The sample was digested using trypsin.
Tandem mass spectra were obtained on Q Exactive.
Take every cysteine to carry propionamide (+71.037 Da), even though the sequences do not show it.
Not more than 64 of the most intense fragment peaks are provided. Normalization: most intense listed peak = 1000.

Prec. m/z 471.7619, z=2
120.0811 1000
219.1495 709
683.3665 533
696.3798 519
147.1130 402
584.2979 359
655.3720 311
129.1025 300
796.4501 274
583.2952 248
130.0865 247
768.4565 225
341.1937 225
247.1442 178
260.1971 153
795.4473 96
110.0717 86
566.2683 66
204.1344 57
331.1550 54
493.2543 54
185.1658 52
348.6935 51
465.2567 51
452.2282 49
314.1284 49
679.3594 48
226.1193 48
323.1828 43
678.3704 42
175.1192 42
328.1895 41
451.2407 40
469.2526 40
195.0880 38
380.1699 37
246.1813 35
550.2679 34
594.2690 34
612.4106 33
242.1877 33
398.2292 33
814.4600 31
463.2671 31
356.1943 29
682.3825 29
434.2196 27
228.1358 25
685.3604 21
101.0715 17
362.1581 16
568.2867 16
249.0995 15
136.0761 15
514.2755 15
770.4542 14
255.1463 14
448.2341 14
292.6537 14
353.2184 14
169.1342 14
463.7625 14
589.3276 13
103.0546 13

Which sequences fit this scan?
1. FVINQHGK	confident, 99%

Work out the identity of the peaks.
147.1130 = y1, 204.1344 = y2, 341.1937 = y3, 469.2526 = y4, 583.2952 = y5, 696.3798 = y6, 348.6935 = y6^2, 795.4473 = y7, 398.2292 = y7^2, 247.1442 = b2, 129.1025 = y1-H2O, 130.0865 = y1-NH3, 323.1828 = y3-H2O, 451.2407 = y4-H2O, 452.2282 = y4-NH3, 566.2683 = y5-NH3, 679.3594 = y6-NH3, 219.1495 = a2, 195.0880 = internal HG, 228.1358 = internal IN, 356.1943 = internal INQ, 380.1699 = internal NQH, 493.2543 = internal INQH, 101.0715 = immonium Q, 110.0717 = immonium H, 120.0811 = immonium F